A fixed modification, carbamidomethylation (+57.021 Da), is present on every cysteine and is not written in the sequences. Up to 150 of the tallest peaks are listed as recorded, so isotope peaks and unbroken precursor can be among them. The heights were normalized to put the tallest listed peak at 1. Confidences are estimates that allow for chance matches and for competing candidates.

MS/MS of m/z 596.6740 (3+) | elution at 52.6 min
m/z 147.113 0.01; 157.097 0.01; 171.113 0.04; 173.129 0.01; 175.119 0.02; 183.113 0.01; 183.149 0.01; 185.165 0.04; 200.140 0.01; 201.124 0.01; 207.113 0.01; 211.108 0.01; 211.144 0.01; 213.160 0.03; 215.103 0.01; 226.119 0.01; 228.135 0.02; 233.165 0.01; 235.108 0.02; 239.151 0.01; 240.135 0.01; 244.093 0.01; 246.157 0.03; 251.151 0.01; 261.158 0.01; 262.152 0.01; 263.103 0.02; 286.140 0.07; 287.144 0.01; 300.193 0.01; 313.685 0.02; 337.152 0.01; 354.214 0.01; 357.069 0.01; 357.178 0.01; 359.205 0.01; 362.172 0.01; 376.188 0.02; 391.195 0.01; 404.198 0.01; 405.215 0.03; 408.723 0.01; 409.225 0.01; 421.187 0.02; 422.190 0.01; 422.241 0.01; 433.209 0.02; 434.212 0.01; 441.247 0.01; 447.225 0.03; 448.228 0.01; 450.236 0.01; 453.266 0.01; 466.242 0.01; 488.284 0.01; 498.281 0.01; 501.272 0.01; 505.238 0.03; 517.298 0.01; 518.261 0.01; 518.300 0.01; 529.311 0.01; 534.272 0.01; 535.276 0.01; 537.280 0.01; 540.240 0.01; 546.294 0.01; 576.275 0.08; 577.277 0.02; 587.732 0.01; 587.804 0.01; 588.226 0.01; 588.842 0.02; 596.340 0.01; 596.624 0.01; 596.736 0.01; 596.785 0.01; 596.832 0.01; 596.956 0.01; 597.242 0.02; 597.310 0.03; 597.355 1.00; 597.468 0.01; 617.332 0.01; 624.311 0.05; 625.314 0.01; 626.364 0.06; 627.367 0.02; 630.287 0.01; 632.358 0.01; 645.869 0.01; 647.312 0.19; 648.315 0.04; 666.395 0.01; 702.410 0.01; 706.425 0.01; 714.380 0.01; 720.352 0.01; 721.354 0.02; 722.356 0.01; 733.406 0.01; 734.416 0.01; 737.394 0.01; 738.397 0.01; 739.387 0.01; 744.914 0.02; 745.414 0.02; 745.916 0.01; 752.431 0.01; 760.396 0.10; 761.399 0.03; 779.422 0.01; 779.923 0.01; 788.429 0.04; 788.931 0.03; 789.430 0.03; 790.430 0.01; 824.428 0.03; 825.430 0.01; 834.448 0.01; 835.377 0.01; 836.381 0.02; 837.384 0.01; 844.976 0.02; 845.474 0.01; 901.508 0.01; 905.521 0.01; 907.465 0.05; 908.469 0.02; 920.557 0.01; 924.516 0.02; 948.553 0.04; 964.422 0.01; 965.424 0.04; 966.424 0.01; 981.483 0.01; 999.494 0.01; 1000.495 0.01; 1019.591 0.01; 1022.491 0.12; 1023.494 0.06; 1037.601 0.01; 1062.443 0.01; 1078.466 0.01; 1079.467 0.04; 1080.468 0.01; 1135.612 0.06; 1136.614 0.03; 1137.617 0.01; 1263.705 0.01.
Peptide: VLSPQKPTISLSAYQR (0.99)
Theoretical neutral mass: 1786.9941 Da | Precursor error: +3.4 ppm | Matched intensity: 15% | Bonds covered: 11 of 15 | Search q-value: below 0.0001 | Precursor neutral mass: 1787.000 Da
Fragment matches: y1 (175.119), a2 (185.165), b2 (213.160), b3 (300.193), int PQK (354.214), int SPQK (441.247), y3-H2O (448.228), y3 (466.242), y4 (537.280), y5 (624.311), y5 13C (625.314), y11 2+ (632.358), y6 (737.394), y6 13C (738.397), y13 2+ (744.914), y13 2+ 13C (745.414), y13 2+ 13C2 (745.916), y14-H2O 2+ (779.422), y14-NH3 2+ (779.923), y14 2+ (788.429), y14 2+ 13C (788.931), y14 2+ 13C2 (789.430), y7 (824.428), y7 13C (825.430), y15 2+ (844.976), y15 2+ 13C (845.474), y10 (1135.612), y10 13C (1136.614), y10 13C2 (1137.617), y11 (1263.705)
Probable co-eluting peptide: AVDFLAANESR/2 at m/z 596.80, with b2 (171.113), y2 (262.152), b3 (286.140), y3 (391.195), b4 (433.209), y4 (505.238), b5 (546.294), y5 (576.275), b6 (617.332), y6 (647.312), y7 (760.396), y8 (907.465), y9 (1022.491)

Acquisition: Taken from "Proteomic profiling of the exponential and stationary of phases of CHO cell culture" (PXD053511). Derived from Cricetulus griseus. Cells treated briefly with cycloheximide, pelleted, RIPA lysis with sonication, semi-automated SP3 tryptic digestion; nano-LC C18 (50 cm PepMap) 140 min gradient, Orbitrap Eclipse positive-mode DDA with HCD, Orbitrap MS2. Conditions of this sample: strain: CHO-K1GS (non-antibody producing); material: cell pellet; medium: CD FortiCHO with 4 mM L-glutamine; treatment: cycloheximide before harvest; dose: 100 µg/ml for 5 min; time: 96 h (exponential phase). The digest was prepared with trypsin. MS2 spectra: HCD, acquired on Orbitrap Eclipse.